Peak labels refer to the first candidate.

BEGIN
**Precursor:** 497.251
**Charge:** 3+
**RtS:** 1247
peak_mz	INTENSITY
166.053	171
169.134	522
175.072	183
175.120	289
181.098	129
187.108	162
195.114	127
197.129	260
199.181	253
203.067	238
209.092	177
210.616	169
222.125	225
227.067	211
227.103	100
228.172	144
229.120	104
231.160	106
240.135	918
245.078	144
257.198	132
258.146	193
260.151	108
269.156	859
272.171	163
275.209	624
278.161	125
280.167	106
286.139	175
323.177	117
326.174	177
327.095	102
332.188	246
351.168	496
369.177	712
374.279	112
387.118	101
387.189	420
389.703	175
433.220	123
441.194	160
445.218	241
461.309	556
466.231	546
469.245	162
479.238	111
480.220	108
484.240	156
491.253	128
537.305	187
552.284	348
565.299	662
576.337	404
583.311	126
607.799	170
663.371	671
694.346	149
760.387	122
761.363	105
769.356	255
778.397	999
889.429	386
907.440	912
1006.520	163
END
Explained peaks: 275.21 (y2+ +KK), 374.28 (y3+ +V), 461.31 (y4+ +S), 231.16 (y4++), 576.34 (y5+ +D), 663.37 (y6+ +S), 332.19 (y6++), 778.40 (y7+ +D), 389.70 (y7++), 907.44 (y8+ +E), 552.28 (y10++ +PV), 258.15 (b2+ +EK), 387.19 (b3+ +E), 484.24 (b4+ +P), 583.31 (b5+ +V), 257.20 (y2-H2O+), 760.39 (y7-H2O+), 889.43 (y8-H2O+), 445.22 (y8-H2O++), 607.80 (y11-H2O++), 240.14 (b2-H2O+), 369.18 (b3-H2O+), 466.23 (b4-H2O+), 565.30 (b5-H2O+), 694.35 (b6-H2O+), 491.25 (precursor-H2O+++), 169.13 (internal PV-CO), 175.07 (internal DS-CO), 187.11 (internal SV), 197.13 (internal PV), 203.07 (internal DS), 209.09 (internal EP-H2O), 227.07 (internal ED-H2O), 227.10 (internal EP), 228.17 (internal VK), 229.12 (internal VE), 245.08 (internal ED), 326.17 (internal EPV)
Candidate sequences:
1. EKEPVEDSDSVKK (prob. 99%)
PTMs: none
Calculated monoisotopic mass: 1488.7308 Da
Share of listed intensity explained: 71%
Bonds covered: 10 of 12
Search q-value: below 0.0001
Protein: 32 kDa apolipoprotein (B9VTR5)
Position in protein: 211-223
Order taken from the database: E1-K2

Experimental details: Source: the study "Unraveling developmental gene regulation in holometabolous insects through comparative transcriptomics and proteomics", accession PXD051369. The sample material stems from Bombyx mori. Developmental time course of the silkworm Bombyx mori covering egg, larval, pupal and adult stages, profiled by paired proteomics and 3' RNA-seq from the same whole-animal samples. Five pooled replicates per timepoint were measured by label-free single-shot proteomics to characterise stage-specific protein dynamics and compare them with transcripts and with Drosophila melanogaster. The sample: material: whole animal; time: pupa, day 3 post-pupation; stage: pupa. Proteins were proteolysed with trypsin. Instrument and fragmentation method: Orbitrap Exploris 480, HCD.